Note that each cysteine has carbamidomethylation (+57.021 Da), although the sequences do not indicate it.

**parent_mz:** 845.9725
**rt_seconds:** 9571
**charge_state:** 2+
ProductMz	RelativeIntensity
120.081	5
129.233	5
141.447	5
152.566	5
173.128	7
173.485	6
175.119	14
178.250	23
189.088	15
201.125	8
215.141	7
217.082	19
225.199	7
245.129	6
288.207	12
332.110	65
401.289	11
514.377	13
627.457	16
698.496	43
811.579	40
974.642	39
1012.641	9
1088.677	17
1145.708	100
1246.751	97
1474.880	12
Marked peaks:
175.119: y1
288.207: y2
401.289: y3
514.377: y4
627.457: y5
698.496: y6
811.579: y7
974.642: y8
1088.677: y9
1145.708: y10
1246.751: y11
1474.880: y13
217.082: b2
332.110: b3
189.088: a2
215.141: LT internal
Top candidate: SEDLTGNYIALLILR (near certain)
PTMs: none; Chemical formula: C76H127N19O24; Share of listed intensity explained: 86%; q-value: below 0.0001; Source protein: Importin N-terminal domain-containing protein (imb-3, Q9N5V3); Location: 137-151; Neutral mass: 1689.930 Da

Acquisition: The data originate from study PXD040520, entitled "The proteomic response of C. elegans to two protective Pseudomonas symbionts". The sample originates from Caenorhabditis elegans. About 1,500 worms per replicate were lysed with SDS/guanidinium buffer, sonicated with glass beads, reduced, alkylated and digested by SP3. Label-free DDA HCD nanoLC-MS/MS used a 2 h gradient on a 50 cm C18 column with an Orbitrap Fusion Lumos. Experimental condition: material: whole body; genotype: wild type; treatment: Escherichia coli OP50 (control); time: 12 h post L4 (young adult); medium: peptone-free medium plates. Protein digestion was performed with trypsin. Mass spectrometer Orbitrap Fusion Lumos, fragmentation HCD.